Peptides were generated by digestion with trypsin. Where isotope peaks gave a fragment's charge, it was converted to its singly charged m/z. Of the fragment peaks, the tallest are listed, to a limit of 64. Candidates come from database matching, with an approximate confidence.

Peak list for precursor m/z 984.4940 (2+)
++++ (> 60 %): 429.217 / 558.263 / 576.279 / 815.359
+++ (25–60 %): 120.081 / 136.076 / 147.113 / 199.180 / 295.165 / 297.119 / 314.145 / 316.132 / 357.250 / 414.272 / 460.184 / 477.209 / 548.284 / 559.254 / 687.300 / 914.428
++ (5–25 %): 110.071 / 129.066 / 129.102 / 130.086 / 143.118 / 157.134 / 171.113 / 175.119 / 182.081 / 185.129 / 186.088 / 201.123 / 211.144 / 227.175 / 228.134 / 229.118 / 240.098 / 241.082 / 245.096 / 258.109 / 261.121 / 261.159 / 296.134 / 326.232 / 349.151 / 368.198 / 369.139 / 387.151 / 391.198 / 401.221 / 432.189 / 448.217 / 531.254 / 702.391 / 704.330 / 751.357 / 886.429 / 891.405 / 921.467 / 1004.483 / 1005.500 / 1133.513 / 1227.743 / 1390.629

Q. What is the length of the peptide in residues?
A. Residues: 17.

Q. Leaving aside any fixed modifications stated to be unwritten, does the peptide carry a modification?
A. Yes. Modification entry: oxidation on M7.

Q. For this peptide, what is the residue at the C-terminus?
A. Residue: tyrosine (Y).

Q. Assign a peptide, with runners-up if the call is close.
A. QGQYVPM(ox)AIEEQVAIIY
Match confidence: confident
Close rivals: n/a

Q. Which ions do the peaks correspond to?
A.
576.28	b5
558.26	b5-H2O
429.22	int PM(ox)AI
297.12	b3-NH3
559.25	b5-NH3
687.30	int PM(ox)AIEE
460.18	b4-NH3
316.13	int PM(ox)A
314.15	b3
295.17	y2
548.28	a5
136.08	immonium Y
477.21	b4
387.15	int EEQ
448.22	int GQYV
1004.48	b9
186.09	b2
391.20	int QYV
1390.63	b12
349.15	int GQY
891.41	b8
369.14	int EEQ-H2O
1133.51	b10
296.13	b3-H2O
182.08	y1